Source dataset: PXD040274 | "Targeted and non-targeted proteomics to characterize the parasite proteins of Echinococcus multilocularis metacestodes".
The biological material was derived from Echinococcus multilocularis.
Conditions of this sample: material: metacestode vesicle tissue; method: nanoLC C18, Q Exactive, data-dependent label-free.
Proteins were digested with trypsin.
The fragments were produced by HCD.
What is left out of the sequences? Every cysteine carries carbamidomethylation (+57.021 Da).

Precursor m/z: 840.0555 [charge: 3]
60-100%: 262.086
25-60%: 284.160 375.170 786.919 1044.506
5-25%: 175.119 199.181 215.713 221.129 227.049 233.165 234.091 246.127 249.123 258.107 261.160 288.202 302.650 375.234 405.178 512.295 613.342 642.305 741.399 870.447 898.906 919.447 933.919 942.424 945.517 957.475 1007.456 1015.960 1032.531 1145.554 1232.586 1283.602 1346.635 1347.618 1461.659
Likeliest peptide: TCIIFSSTFDNSTSSEQTHSLR (99%)
PTMs: only the fixed ones
Chemical formula: C105H164N30O40S
Backbone bonds with an ion: 18 of 21
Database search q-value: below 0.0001
Protein: Expressed conserved protein (EmuJ_000170100, A0A087VZT3)
Protein positions: 77-98
Organism: Echinococcus multilocularis
Order not shown by the fragments: T1-C2, S7-F9
Assignments:
b2	262.086
b3	375.170
y9	1044.506
y10	1145.554
y13	1461.659
y3	375.234
y1	175.119
y11	1232.586
y8	957.475
y4	512.295
internal-TF-CO	221.129
y12	1346.635
y6	741.399
internal-TF	249.123
a2	234.091
y5	613.342
y18^2+	1015.960
y17^2+	942.424
y7	870.447
y2	288.202
internal-IF-CO	233.165
internal-IF	261.160
internal-EQ	258.107
y16^2+	898.906